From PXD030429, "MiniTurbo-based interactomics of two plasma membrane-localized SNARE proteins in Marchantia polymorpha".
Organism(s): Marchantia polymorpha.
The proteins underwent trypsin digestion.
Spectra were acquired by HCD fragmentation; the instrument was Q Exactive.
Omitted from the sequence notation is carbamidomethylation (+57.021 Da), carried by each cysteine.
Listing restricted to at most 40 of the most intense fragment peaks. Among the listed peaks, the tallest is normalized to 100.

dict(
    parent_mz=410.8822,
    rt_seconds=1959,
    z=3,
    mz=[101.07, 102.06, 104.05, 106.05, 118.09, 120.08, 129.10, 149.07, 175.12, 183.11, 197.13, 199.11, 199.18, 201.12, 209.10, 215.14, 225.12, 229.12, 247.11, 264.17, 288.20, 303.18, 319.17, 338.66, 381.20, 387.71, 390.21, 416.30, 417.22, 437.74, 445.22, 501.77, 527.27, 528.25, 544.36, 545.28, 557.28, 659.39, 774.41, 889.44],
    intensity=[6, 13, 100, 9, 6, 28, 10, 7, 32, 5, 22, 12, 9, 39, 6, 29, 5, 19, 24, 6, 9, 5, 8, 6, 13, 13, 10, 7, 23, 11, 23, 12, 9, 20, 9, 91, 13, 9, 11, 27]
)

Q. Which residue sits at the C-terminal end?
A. R (arginine).

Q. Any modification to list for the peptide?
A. Negative.

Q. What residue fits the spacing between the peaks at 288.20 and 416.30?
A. gap=128.10; residue=lysine (K); residue mass=128.09

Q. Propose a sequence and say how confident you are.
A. VEIDDDQKLR
Estimated confidence: confident, 99%

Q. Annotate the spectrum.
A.
imm(Q): 101.07
imm(E): 102.06
y1: 175.12
a2: 201.12
b2: 229.12
y4-NH3++: 264.17
y2: 288.20
y6++: 387.71
y3: 416.30
y7++: 445.22
y8++: 501.77
y4: 544.36
y9-H2O++: 557.28
y5: 659.39
y6: 774.41
y7: 889.44

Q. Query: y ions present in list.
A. y1, y2, y3, y4, y5, y6, y7 and y8.

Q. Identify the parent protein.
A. 40S ribosomal protein S6 (AXG93_4316s1390, A0A176VUQ7), residues 50 to 59; number of other genes with the same peptide: 3.

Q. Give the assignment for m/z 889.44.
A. mz=889.44; ion=y7; description=the last 7 residues (DDDQKLR), charge 1+